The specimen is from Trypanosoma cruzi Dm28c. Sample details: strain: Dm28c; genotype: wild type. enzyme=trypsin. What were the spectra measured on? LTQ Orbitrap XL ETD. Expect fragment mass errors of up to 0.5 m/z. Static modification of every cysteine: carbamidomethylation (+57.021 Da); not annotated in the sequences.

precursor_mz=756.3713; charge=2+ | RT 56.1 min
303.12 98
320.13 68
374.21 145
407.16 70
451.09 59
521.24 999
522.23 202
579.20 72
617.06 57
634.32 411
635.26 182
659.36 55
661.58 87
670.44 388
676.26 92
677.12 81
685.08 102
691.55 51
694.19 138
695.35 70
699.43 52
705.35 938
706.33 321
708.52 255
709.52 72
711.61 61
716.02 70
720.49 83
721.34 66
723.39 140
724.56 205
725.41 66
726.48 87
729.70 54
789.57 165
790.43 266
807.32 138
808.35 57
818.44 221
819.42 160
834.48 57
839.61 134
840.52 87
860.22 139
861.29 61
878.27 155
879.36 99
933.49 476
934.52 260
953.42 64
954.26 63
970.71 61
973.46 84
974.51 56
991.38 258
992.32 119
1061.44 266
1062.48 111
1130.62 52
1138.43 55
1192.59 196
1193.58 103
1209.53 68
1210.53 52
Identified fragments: 303.12 -> y3; 320.13 -> b3; 374.21 -> y4; 451.09 -> b4; 521.24 -> y5; 522.23 -> y5 iso1; 579.20 -> b5; 634.32 -> y6; 635.26 -> y6 iso1; 670.44 -> y12++; 676.26 -> b6-H2O; 694.19 -> b6; 695.35 -> b6 iso1; 705.35 -> y7; 706.33 -> y7 iso1; 807.32 -> b7; 808.35 -> b7 iso1; 818.44 -> y8; 878.27 -> b8; 879.36 -> b8 iso1; 933.49 -> y9; 934.52 -> y9 iso1; 973.46 -> b9-H2O; 991.38 -> b9; 992.32 -> b9 iso1; 1061.44 -> y10; 1062.48 -> y10 iso1; 1138.43 -> b10; 1192.59 -> y11; 1193.58 -> y11 iso1; 1209.53 -> b11; 1210.53 -> b11 iso1
Candidate peptides:
#1 TAM(ox)MQDIAIFAGAR, 95%
Modifications: oxidation on M3
Elemental formula: C64H106N18O20S2
Precursor error: +0.5 ppm
Share of listed intensity explained: 69%
Bond coverage: 10 of 13
Measured neutral mass: 1510.728 Da
Order not shown by the fragments: T1-A2, G12-R14